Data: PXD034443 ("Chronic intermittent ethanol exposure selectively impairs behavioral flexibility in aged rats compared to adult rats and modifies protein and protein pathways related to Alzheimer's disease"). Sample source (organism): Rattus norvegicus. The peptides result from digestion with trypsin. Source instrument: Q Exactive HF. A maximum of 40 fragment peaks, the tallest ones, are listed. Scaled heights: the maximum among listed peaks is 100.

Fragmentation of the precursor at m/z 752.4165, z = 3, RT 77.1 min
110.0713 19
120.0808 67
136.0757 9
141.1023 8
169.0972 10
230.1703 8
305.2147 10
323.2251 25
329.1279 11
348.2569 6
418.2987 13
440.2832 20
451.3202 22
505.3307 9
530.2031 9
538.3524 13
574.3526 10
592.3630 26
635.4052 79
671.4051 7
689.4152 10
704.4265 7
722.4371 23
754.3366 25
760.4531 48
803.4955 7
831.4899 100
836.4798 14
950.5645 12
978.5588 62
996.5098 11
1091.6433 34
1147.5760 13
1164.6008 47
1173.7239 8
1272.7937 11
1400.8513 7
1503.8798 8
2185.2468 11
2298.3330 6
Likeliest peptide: (+304.21)-LSSPAAFLPAC(+57.02)NSPSK(+304.21), near certain, 99%
Explained intensity: 81%
Bond coverage: 14 of 15
Species: Rattus norvegicus
Precursor neutral mass: 2254.228 Da
Residues the ladder does not order: P9-A10
Fragment assignments:
110.0713 19 ?
120.0808 67 imm(F)
136.0757 9 ?
141.1023 8 int. PA-CO
169.0972 10 int. PA
230.1703 8 ?
305.2147 10 whole tag
323.2251 25 ?
329.1279 11 int. PAC(+57.02)
348.2569 6 ?
418.2987 13 b1
440.2832 20 ?
451.3202 22 y1
505.3307 9 b2
530.2031 9 int. PAC(+57.02)NS
538.3524 13 y2
574.3526 10 b3-H2O
592.3630 26 b3
635.4052 79 y3
671.4051 7 b4-H2O
689.4152 10 b4
704.4265 7 y4-H2O
722.4371 23 y4
754.3366 25 ?
760.4531 48 b5
803.4955 7 a6
831.4899 100 b6
836.4798 14 y5
950.5645 12 a7
978.5588 62 b7
996.5098 11 y6
1091.6433 34 b8
1147.5760 13 y8-NH3
1164.6008 47 y8
1173.7239 8 ?
1272.7937 11 ?
1400.8513 7 ?
1503.8798 8 ?
2185.2468 11 ?
2298.3330 6 ?